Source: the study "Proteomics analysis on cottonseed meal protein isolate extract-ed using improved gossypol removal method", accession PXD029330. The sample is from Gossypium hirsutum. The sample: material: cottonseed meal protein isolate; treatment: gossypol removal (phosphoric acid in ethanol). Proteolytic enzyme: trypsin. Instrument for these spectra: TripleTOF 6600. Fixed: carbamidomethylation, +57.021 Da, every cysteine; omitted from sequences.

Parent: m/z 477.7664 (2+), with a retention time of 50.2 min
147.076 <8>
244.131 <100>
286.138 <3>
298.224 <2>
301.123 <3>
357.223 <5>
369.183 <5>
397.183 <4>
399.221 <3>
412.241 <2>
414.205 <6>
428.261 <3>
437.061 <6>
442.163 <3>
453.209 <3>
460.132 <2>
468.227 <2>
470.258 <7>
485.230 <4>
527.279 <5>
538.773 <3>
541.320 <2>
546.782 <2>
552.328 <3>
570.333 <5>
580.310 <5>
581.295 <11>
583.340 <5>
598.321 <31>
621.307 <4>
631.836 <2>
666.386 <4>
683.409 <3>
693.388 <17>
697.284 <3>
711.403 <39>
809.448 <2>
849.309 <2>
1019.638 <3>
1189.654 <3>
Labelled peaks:
147.076,y_1 +Q
244.131,y_2 +P
414.205,b_4
527.279,b_5 +I
598.321,b_6 +A
711.403,b_7 +L
809.448,y_8-NH3
580.310,b_6-H2O
581.295,b_6-NH3
693.388,b_7-H2O
683.409,a_7
286.138,GDI internal
399.221,GDII internal
Peptide call: QGDIIALPQ (high)
Modified residues: none; Formula: C42H71N11O14; Monoisotopic mass: 953.5182 Da; Precursor error: +0.1 ppm; Explained intensity: 71%; Bond coverage: 5 of 8; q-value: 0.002; Observed mass: 953.518 Da